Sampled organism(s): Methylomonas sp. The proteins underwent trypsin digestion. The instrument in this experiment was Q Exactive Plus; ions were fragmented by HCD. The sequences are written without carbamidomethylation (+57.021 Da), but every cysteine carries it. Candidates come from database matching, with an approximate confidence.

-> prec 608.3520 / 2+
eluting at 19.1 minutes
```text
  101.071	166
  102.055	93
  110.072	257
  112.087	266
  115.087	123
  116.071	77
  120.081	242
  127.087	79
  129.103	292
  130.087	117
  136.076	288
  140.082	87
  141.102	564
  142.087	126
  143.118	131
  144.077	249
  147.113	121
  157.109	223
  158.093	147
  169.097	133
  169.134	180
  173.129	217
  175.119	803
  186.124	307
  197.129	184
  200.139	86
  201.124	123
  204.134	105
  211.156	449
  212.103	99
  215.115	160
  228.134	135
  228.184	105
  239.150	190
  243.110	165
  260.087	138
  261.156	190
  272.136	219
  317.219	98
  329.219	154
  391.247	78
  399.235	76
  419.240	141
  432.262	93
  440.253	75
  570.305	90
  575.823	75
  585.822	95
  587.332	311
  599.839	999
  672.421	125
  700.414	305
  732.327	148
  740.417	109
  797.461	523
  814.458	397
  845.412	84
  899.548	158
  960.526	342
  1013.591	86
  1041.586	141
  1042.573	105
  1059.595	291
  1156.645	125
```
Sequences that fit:
1) RVYPAININR (0.99)
Mods: none
Theoretical neutral mass: 1214.6884 Da
Backbone bonds with an ion: 7 of 9
Observed mass: 1214.689 Da
Order not shown by the fragments: P4-A5, I8-N9
Identified fragments:
```text
  101.071	166 "n/a"
  102.055	93 "n/a"
  110.072	257 "n/a"
  112.087	266 "immonium R-17"
  115.087	123 "n/a"
  116.071	77 "n/a"
  120.081	242 "n/a"
  127.087	79 "n/a"
  129.103	292 "n/a"
  130.087	117 "n/a"
  136.076	288 "immonium Y"
  140.082	87 "n/a"
  141.102	564 "internal-PA-28"
  142.087	126 "n/a"
  143.118	131 "n/a"
  144.077	249 "n/a"
  147.113	121 "n/a"
  157.109	223 "y1-18"
  158.093	147 "y1-17"
  169.097	133 "internal-PA"
  169.134	180 "n/a"
  173.129	217 "n/a"
  175.119	803 "y1"
  186.124	307 "n/a"
  197.129	184 "n/a"
  200.139	86 "internal-IN-28"
  201.124	123 "n/a"
  204.134	105 "n/a"
  211.156	449 "n/a"
  212.103	99 "n/a"
  215.115	160 "n/a"
  228.134	135 "internal-IN"
  228.184	105 "a2"
  239.150	190 "b2-17"
  243.110	165 "n/a"
  260.087	138 "n/a"
  261.156	190 "n/a"
  272.136	219 "y2-17"
  317.219	98 "n/a"
  329.219	154 "n/a"
  391.247	78 "a3"
  399.235	76 "y7(2+)"
  419.240	141 "b3"
  432.262	93 "n/a"
  440.253	75 "n/a"
  570.305	90 "b5-17"
  575.823	75 "n/a"
  585.822	95 "n/a"
  587.332	311 "b5"
  599.839	999 "p-17(2+)"
  672.421	125 "a6"
  700.414	305 "b6"
  732.327	148 "n/a"
  740.417	109 "n/a"
  797.461	523 "y7"
  814.458	397 "b7"
  845.412	84 "n/a"
  899.548	158 "n/a"
  960.526	342 "y8"
  1013.591	86 "a9"
  1041.586	141 "b9"
  1042.573	105 "y9-17"
  1059.595	291 "y9"
  1156.645	125 "n/a"
```